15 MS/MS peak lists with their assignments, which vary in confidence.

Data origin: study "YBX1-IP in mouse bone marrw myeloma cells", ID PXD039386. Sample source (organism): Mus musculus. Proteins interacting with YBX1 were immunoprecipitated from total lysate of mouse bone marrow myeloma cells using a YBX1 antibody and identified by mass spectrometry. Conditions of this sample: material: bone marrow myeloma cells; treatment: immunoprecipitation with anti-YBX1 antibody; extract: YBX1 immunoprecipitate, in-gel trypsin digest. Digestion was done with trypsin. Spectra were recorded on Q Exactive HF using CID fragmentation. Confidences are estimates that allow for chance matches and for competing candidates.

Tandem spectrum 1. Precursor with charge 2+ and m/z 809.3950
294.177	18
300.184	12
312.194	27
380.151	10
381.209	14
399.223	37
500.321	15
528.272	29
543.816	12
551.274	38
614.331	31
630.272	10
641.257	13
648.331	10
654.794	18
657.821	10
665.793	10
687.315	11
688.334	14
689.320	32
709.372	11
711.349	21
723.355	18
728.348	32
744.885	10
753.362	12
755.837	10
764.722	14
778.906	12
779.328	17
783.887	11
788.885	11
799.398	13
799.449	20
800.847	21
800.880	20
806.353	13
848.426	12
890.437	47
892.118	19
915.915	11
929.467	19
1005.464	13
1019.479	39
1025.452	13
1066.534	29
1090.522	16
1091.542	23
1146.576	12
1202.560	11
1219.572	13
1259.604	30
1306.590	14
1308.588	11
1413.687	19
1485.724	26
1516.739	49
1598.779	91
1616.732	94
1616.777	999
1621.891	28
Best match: TPLSEAEVEEIMNR (about even)
Measured neutral mass: 1616.775 Da
Fragment matches: 294.177 [b3-H2O+] | 312.194 [b3+] | 381.209 [b4-H2O+] | 399.223 [b4+] | 528.272 [b5+] | 728.348 [b7+] | 800.880 [precursor-NH3++] | 890.437 [y7+] | 1019.479 [y8+] | 1090.522 [y9+] | 1219.572 [y10+] | 1306.590 [y11+] | 1516.739 [y13+]

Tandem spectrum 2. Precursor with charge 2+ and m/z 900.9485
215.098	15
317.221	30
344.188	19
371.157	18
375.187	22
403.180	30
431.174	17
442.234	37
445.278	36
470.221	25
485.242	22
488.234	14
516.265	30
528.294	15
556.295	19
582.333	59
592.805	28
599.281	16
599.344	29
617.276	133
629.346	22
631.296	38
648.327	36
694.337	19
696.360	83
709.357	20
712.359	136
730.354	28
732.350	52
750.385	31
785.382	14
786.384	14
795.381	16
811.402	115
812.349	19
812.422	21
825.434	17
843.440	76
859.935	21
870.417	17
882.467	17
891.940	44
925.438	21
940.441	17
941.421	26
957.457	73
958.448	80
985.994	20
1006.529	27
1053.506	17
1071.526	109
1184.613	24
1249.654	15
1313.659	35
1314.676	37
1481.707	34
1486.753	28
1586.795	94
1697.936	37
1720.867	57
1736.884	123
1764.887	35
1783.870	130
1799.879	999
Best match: DVSSVELLM(ox)NN(deam)HQGIK (more likely than not) / DVSSVELLM(ox)N(deam)NHQGIK (less likely)
Positional isomers that this scan does not fully resolve.
Measured neutral mass: 1799.882 Da
Fragment matches under the best match: 317.221 [y3+] | 371.157 [b4-H2O+] | 403.180 [SSVE internal] | 445.278 [y4+] | 470.221 [b5-H2O+] | 488.234 [b5+] | 582.333 [y5+] | 592.805 [y10++] | 617.276 [b6+] | 648.327 [y11-H2O++] | 712.359 [b7-H2O+] | 730.354 [b7+] | 750.385 [y13++] | 785.382 [y14-NH3++] | 811.402 [y7+] | 825.434 [b8-H2O+] | 843.440 [b8+] | 891.940 [precursor-H2O++] | 941.421 [y8-NH3+] | 958.448 [y8+] | 1071.526 [y9+] | 1184.613 [y10+] | 1249.654 [y11-CH4SO+] | 1313.659 [y11+] | 1586.795 [y14+]

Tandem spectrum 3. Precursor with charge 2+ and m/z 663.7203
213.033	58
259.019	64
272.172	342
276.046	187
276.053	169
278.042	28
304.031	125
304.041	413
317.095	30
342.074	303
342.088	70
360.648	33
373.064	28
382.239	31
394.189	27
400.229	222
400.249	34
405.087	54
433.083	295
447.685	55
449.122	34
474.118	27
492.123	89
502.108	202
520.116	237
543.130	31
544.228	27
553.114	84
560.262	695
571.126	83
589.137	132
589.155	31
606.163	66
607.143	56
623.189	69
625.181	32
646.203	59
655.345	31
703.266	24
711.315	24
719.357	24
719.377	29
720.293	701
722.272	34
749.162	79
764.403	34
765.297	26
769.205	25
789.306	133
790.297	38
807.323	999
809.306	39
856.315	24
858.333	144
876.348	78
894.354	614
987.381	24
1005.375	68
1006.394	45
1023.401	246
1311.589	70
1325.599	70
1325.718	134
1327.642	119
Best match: C(pyrocam)C(cam)ESSC(cam)C(cam)QPR (highly likely)
Explained intensity: 71%; Bond coverage: 7 of 9; Measured neutral mass: 1325.426 Da; Order not fixed by the main ion series: C1-C2, P9-R10
Fragment matches: 272.172 [y2+] | 276.046 [a2+] | 304.041 [b2+] | 360.648 [y5++] | 400.229 [y3+] | 405.087 [a3+] | 433.083 [b3+] | 447.685 [y7++] | 492.123 [a4+] | 502.108 [b4-H2O+] | 520.116 [b4+] | 560.262 [y4+] | 589.137 [b5-H2O+] | 607.143 [b5+] | 703.266 [y5-NH3+] | 720.293 [y5+] | 749.162 [b6-H2O+] | 789.306 [y6-H2O+] | 790.297 [y6-NH3+] | 807.323 [y6+] | 876.348 [y7-H2O+] | 894.354 [y7+] | 1005.375 [y8-H2O+] | 1023.401 [y8+]

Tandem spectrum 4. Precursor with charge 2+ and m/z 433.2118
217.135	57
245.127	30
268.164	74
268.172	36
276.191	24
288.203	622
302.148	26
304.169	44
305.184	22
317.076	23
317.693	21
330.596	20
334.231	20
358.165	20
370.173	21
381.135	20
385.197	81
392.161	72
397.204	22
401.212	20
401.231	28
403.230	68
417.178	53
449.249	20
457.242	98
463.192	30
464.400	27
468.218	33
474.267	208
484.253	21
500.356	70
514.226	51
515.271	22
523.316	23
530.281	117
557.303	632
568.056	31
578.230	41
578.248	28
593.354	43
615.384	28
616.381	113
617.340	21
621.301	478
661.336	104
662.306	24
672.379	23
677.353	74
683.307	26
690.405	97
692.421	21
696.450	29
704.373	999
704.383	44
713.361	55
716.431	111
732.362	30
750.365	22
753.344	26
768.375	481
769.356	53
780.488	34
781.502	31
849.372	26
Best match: PFM(ox)ADIR (almost certain)
Explained intensity: 67%; Bond coverage: 5 of 6; Measured neutral mass: 864.409 Da; Order not fixed by the main ion series: I6-R7
Fragment matches: 217.135 [a2+] | 245.127 [b2+] | 288.203 [y2+] | 302.148 [y5-H2O++] | 392.161 [b3+] | 403.230 [y3+] | 457.242 [y4-NH3+] | 463.192 [b4+] | 474.267 [y4+] | 514.226 [b5-CH4SO+] | 557.303 [y5-CH4SO+] | 578.230 [b5+] | 621.301 [y5+] | 704.373 [y6-CH4SO+] | 750.365 [y6-H2O+] | 768.375 [y6+]

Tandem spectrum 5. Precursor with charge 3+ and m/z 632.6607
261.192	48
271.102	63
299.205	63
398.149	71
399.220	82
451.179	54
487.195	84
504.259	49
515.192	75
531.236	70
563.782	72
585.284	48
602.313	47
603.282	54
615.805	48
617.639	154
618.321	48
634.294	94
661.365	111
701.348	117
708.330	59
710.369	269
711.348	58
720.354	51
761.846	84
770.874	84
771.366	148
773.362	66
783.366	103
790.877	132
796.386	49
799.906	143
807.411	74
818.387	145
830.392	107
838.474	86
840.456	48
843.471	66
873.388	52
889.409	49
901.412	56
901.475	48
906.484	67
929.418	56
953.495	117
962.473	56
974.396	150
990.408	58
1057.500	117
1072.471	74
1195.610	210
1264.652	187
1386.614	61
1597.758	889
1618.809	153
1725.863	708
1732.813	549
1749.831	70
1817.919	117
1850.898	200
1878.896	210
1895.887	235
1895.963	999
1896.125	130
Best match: LK(cam)GTEDELDKYSEALK (about even) / (cam)-LKGTEDELDKYSEALK (about even)
Positional isomers that this scan does not fully resolve.
Measured neutral mass: 1894.960 Da
Fragment matches under the best match: 299.205 [b2+] | 585.284 [b10-NH3++] | 701.348 [b6+] | 710.369 [y6+] | 711.348 [y12-H2O++] | 720.354 [y12++] | 770.874 [y13++] | 783.366 [b13++] | 790.877 [y14-NH3++] | 830.392 [b7+] | 838.474 [y7+] | 953.495 [y8+] | 1195.610 [y10+] | 1597.758 [y14+] | 1732.813 [b15-NH3+] | 1749.831 [b15+] | 1895.963 [precursor+]

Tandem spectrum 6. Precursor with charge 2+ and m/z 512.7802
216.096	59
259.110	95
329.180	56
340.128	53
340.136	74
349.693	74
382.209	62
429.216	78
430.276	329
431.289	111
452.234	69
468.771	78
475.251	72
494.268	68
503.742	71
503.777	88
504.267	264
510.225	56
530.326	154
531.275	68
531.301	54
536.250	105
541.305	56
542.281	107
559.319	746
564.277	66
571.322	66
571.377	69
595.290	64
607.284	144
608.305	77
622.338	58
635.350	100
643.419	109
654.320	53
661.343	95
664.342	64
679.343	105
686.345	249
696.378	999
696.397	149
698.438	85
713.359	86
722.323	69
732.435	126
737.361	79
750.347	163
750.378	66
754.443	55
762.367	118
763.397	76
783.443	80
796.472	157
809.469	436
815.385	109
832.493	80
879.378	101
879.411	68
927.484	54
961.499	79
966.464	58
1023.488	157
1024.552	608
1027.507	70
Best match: SQIHEAALR (almost certain)
Explained intensity: 46%; Bond coverage: 5 of 8; Measured neutral mass: 1023.546 Da; Order not fixed by the main ion series: S1-Q2, L8-R9
Fragment matches: 216.096 [b2+] | 329.180 [b3+] | 430.276 [y4+] | 503.777 [precursor-H2O++] | 504.267 [precursor-NH3++] | 541.305 [y5-H2O+] | 559.319 [y5+] | 595.290 [b5+] | 679.343 [y6-NH3+] | 696.378 [y6+] | 737.361 [b7+] | 809.469 [y7+] | 1024.552 [precursor+]

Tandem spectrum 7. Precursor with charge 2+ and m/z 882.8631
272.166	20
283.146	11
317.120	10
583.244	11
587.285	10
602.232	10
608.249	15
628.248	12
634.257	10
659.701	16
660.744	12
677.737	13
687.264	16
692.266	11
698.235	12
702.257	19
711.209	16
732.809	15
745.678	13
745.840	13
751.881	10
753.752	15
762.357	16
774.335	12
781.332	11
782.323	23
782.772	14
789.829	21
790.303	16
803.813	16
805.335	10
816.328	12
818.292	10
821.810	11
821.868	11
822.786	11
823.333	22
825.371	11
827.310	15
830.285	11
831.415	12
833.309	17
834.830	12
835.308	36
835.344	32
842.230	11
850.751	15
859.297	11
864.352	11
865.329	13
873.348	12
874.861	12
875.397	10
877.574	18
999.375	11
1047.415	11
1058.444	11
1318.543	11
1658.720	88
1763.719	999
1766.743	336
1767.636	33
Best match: SDKDSSSAYNTGESC(cam)R at M+1 (more likely than not)
Measured neutral mass: 1763.712 Da (M+1 peak)
Fragment matches: 602.232 [b6-H2O+] | 608.249 [y5+] | 692.266 [y6-NH3+] | 781.332 [y14++] | 805.335 [y7-H2O+] | 823.333 [y7+] | 873.348 [precursor-H2O++] | 1318.543 [y12+] | 1763.719 [precursor+]

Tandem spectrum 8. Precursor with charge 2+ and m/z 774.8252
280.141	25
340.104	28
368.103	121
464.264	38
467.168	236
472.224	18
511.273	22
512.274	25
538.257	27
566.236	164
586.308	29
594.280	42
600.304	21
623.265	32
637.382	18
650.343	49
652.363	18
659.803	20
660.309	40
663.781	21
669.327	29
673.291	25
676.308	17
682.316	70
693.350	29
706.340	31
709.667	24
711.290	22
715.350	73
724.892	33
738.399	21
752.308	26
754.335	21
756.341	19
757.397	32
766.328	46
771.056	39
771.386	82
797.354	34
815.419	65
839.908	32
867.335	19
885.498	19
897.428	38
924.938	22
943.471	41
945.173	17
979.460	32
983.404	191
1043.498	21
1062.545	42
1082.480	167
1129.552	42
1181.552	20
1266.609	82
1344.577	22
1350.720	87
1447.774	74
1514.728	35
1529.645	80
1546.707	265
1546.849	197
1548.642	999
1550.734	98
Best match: C(pyrocam)SHVVGEDSFASDR (more likely than not)
Measured neutral mass: 1547.636 Da
Fragment matches: 340.104 [a3+] | 368.103 [b3+] | 467.168 [b4+] | 566.236 [b5+] | 623.265 [b6+] | 659.803 [y12++] | 682.316 [y6+] | 752.308 [b7+] | 797.354 [y7+] | 867.335 [b8+] | 983.404 [y9+] | 1082.480 [y10+] | 1181.552 [y11+] | 1548.642 [precursor+]

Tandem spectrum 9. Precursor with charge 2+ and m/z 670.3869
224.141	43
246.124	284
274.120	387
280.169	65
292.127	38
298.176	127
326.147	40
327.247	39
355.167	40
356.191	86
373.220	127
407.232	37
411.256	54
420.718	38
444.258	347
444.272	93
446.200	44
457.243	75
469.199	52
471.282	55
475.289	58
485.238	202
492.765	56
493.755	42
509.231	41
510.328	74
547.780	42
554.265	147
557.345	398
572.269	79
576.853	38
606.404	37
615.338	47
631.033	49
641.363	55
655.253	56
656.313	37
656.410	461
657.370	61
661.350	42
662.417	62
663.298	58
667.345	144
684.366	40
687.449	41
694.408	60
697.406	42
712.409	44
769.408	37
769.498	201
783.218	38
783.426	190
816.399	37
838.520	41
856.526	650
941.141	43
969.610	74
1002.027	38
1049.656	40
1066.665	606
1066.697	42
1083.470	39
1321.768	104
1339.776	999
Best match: no reliable match
Measured neutral mass: 1338.759 Da

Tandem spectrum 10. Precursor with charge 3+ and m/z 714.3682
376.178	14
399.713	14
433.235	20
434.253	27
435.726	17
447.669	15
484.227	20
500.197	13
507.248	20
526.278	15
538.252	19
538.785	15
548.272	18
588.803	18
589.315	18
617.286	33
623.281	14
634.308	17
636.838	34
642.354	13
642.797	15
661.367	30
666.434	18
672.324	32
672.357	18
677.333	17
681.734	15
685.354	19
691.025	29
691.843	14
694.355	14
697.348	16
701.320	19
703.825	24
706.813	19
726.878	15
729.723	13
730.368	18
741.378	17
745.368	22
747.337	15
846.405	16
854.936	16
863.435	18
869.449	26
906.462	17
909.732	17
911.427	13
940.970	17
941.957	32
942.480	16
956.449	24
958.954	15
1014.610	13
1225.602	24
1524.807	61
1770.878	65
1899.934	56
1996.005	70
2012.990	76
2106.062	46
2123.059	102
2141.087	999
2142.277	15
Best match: KLEMDLK(cam)DLEAHIDTANK (less likely) / KLEMDLKDLE(cam)AHIDTANK (less likely) / KLEMDLKD(cam)LEAHIDTANK (less likely)
Positional isomers that this scan does not fully resolve.
Measured neutral mass: 2140.083 Da
Fragment matches under the best match: 399.713 [y7++] | 433.235 [y4+] | 507.248 [b8-NH3++] | 548.272 [y5+] | 617.286 [b5+] | 636.838 [b10++] | 672.357 [b11++] | 697.348 [y12-H2O++] | 730.368 [b6+] | 846.405 [b14-NH3++] | 854.936 [b14++] | 869.449 [y8+] | 940.970 [b16++] | 941.957 [y16-NH3++] | 1524.807 [y13+] | 1770.878 [y15+] | 1899.934 [y16+] | 1996.005 [y17-NH3+] | 2012.990 [y17+] | 2141.087 [precursor+]

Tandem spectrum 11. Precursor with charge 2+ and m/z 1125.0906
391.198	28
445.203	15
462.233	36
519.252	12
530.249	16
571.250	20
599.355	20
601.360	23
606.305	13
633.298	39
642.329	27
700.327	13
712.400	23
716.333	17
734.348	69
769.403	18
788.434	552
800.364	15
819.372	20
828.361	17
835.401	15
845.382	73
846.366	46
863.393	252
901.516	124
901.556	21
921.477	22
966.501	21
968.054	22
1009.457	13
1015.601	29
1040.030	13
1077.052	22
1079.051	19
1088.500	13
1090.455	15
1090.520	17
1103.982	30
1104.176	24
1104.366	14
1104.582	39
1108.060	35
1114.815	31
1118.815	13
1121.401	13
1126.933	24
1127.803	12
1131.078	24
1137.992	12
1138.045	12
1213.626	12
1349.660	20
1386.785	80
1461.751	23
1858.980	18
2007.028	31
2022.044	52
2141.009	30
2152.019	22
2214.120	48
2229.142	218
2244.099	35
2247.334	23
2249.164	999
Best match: (cam)-LGYAGNTEPQFIIPSC(cam)IAIK (highly likely)
Explained intensity: 70%; Bond coverage: 11 of 19; Measured neutral mass: 2248.167 Da; Order not fixed by the main ion series: P9-Q10, F11-I12, P14-K20
Fragment matches: 391.198 [b3+] | 462.233 [b4+] | 519.252 [b5+] | 599.355 [PQFII internal] | 633.298 [b6+] | 642.329 [PSC(cam)IAI internal] | 716.333 [b7-H2O+] | 734.348 [b7+] | 788.434 [y7+] | 835.401 [a8+] | 845.382 [b8-H2O+] | 846.366 [b8-NH3+] | 863.393 [b8+] | 901.516 [y8+] | 921.477 [y17-NH3++] | 1040.030 [y19++] | 1088.500 [b10+] | 1386.785 [y12+] | 1461.751 [b13+] | 1858.980 [y17+] | 2022.044 [y18+] | 2249.164 [precursor+]

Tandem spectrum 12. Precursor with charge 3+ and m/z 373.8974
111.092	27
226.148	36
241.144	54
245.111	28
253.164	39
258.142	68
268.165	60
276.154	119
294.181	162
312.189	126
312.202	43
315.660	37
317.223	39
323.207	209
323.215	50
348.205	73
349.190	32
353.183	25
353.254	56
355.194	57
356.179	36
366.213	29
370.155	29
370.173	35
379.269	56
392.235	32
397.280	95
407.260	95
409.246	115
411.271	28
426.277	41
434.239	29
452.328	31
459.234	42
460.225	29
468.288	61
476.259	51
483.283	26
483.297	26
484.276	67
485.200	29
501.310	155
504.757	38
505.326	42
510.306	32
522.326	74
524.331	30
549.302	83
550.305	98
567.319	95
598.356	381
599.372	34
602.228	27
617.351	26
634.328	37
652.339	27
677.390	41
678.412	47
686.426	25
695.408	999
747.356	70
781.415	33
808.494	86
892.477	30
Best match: PLTLPPKPEK (almost certain)
Explained intensity: 62%; Bond coverage: 5 of 9; Measured neutral mass: 1118.670 Da; Order not fixed by the main ion series: P1-T3, K7-P8, E9-K10
Fragment matches: 258.142 [y2-H2O+] | 276.154 [y2+] | 294.181 [b3-H2O+] | 312.189 [b3+] | 323.207 [PPK internal] | 348.205 [y6++] | 355.194 [y3-H2O+] | 356.179 [y3-NH3+] | 407.260 [b4-H2O+] | 409.246 [TLPP internal] | 483.297 [y4-H2O+] | 484.276 [y4-NH3+] | 501.310 [y4+] | 522.326 [b5+] | 549.302 [PPKPE internal] | 598.356 [y5+] | 677.390 [y6-H2O+] | 695.408 [y6+] | 808.494 [y7+]

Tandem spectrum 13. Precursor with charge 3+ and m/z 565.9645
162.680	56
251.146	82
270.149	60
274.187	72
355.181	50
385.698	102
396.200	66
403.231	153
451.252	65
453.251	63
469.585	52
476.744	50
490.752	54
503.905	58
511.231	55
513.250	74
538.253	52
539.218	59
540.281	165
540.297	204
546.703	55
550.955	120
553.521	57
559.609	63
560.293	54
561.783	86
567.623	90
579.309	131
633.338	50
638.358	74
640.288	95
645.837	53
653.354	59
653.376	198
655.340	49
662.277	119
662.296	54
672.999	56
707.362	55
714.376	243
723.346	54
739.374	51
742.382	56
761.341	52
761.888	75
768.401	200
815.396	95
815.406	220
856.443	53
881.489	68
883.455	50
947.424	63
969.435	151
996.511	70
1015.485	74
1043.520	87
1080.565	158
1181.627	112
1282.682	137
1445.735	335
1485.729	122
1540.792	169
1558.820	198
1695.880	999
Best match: HLYTK(cam)DIDIHEVR (more likely than not)
Measured neutral mass: 1694.872 Da
Fragment matches: 251.146 [b2+] | 274.187 [y2+] | 396.200 [b3-H2O+] | 403.231 [y3+] | 513.250 [b8-H2O++] | 540.281 [y4+] | 560.293 [precursor-NH3+++] | 633.338 [y10-NH3++] | 653.376 [y5+] | 714.376 [y11-H2O++] | 768.401 [y6+] | 815.406 [b6+] | 881.489 [y7+] | 996.511 [y8+] | 1043.520 [b8+] | 1181.627 [y9+] | 1282.682 [y10+] | 1445.735 [y11+] | 1540.792 [y12-H2O+] | 1558.820 [y12+] | 1695.880 [precursor+]

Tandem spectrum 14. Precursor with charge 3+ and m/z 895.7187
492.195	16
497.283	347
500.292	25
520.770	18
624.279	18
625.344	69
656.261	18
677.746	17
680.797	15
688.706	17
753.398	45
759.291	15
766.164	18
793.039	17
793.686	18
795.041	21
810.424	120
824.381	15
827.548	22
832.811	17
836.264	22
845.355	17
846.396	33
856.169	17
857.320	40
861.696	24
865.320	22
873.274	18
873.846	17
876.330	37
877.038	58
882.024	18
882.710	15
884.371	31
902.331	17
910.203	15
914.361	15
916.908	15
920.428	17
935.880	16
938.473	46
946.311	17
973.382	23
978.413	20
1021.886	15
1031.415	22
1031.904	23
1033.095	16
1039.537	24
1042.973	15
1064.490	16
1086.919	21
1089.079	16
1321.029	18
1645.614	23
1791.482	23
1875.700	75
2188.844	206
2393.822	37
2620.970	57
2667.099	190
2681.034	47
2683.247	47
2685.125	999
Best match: unassigned
Measured neutral mass: 2684.134 Da

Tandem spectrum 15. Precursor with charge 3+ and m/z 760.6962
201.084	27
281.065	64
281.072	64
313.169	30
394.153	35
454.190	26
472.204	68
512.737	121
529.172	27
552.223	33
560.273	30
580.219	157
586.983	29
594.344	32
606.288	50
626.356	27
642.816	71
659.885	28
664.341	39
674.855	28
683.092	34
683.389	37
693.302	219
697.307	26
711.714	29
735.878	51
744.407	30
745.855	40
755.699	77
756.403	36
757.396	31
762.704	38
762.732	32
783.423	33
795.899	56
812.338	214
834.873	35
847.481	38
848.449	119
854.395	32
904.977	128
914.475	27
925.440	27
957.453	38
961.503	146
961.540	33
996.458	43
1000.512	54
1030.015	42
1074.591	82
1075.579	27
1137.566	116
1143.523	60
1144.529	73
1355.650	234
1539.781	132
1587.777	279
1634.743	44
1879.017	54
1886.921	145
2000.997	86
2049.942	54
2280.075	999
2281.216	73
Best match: C(pyrocam)HLGELPPHIFAIANEC(cam)YR (more likely than not)
Measured neutral mass: 2279.067 Da
Fragment matches: 281.072 [b2+] | 394.153 [b3+] | 512.737 [b9++] | 552.223 [a5+] | 560.273 [b10-H2O++] | 580.219 [b5+] | 642.816 [b11++] | 693.302 [b6+] | 745.855 [y12++] | 812.338 [y6+] | 996.458 [y8+] | 1000.512 [y17++] | 1137.566 [b10+] | 1143.523 [y9+] | 1144.529 [y9+ M+1] | 1355.650 [b12+] | 1539.781 [b14+] | 1587.777 [y13+] | 1886.921 [y16+] | 2280.075 [precursor+]